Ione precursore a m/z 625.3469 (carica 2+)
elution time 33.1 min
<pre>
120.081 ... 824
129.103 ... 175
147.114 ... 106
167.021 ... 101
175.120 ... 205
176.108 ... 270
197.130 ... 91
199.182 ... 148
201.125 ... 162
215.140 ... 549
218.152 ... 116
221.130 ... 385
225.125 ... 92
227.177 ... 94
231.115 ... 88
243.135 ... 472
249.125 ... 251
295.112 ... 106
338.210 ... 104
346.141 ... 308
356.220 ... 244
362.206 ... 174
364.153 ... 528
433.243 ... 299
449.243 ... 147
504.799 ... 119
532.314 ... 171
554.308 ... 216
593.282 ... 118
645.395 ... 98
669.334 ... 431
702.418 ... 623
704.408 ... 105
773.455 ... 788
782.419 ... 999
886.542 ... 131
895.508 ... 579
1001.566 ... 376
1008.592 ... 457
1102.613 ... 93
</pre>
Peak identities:
120.081: F immonium
773.455: y_9
702.418: y_8
364.153: b_3
221.130: a_2
1001.566: y_11
346.141: b_3-H2O
433.243: y_5
249.125: b_2
129.103: y_1-H2O
362.206: y_4
532.314: y_6
886.542: y_10
147.114: y_1
645.395: y_7
1102.613: y_12
231.115: b_2-H2O
Putative IDs:
- FTDIAGLVAGASK [secure, 99%]
PTMs: none
Calculated monoisotopic mass: 1248.6714 Da
Precursor error: +6.3 ppm
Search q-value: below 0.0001
Source protein: Ribosome-binding ATPase YchF (ychF, A0A4P6HU58)
Position in protein: 71-83
Observed mass: 1248.679 Da
Stretches of unproven order: G10-S12

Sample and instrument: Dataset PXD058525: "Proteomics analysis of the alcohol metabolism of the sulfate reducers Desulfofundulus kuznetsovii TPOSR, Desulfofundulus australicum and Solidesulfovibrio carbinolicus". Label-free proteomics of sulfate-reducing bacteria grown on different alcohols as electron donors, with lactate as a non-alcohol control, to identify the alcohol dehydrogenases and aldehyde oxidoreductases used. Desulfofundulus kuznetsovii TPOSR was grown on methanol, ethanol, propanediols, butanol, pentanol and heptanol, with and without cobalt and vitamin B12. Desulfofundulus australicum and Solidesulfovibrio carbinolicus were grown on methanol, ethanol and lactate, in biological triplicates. The sample: material: cells; genotype: wild type; treatment: electron donor: methanol; dose: 20 mM; medium: sulfate basal medium with cobalt and vitamin B12; time: mid-exponential phase. The protein sample was treated with trypsin for digestion. Fragmentation was carried out by HCD, with Orbitrap Exploris 480 as the instrument.